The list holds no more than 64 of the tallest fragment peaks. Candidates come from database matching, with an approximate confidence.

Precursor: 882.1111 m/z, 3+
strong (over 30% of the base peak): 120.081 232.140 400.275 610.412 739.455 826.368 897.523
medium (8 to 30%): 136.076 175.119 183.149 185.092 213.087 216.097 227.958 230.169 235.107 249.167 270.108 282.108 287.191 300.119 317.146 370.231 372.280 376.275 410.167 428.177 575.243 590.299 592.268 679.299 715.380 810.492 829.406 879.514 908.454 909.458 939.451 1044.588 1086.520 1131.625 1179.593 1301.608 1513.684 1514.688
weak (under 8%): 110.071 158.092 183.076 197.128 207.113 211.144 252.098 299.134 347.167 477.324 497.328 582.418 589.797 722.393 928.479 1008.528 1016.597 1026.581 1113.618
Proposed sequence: (tmt)-GIPIEASFSPDSQFIFSGSTDGR
P(correct): 99%
Elemental formula: C115[13C]4H179N28[15N]O39; Calculated monoisotopic mass: 2643.3020 Da; Precursor error: +3.6 ppm; Matched intensity: 78%; Cleavages seen: 18 of 22; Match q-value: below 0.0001; Source protein: WD repeat-containing protein 82 (Wdr82, Q9VLN1); Protein's organism: Drosophila melanogaster; Precursor neutral mass: 2643.311 Da; Stretches of unproven order: P10-D11, S12-Q13, G18-T20
Assigned peaks: 175.119 = y1, 232.140 = y2, 347.167 = y3, 592.268 = y6, 679.299 = y7, 826.368 = y8, 939.451 = y9, 1086.520 = y10, 1301.608 = y12, 1513.684 = y14, 287.191 = b1, 400.275 = b2, 497.328 = b3, 610.412 = b4, 739.455 = b5, 810.492 = b6, 897.523 = b7, 1044.588 = b8, 1131.625 = b9, 158.092 = y1-NH3, 216.097 = y4-NH3++, 575.243 = y6-NH3, 879.514 = b7-H2O, 1026.581 = b8-H2O, 1113.618 = b9-H2O, 372.280 = a2, 582.418 = a4, 1016.597 = a8, 183.149 = internal-IP-CO, 185.092 = internal-SP, 207.113 = internal-SF-CO, 211.144 = internal-IP, 213.087 = internal-PD, 235.107 = internal-SF, 282.108 = internal-SPD-H2O, 300.119 = internal-SPD, 428.177 = internal-PDSQ, 120.081 = Imm-F, 230.169 = cleaved tag, 1514.688 = y14 M+1

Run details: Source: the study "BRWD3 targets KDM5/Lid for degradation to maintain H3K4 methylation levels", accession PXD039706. Sample source (organism): Drosophila melanogaster. Recorded for this sample: material: embryos; time: 18-24 h after egg laying; extract: anti-HA immunoprecipitation; mixed conditions: BRWD3-HA IP and Oregon-R control IP, 3 replicates each. Digestion enzyme: trypsin. These are HCD spectra acquired on Orbitrap Fusion.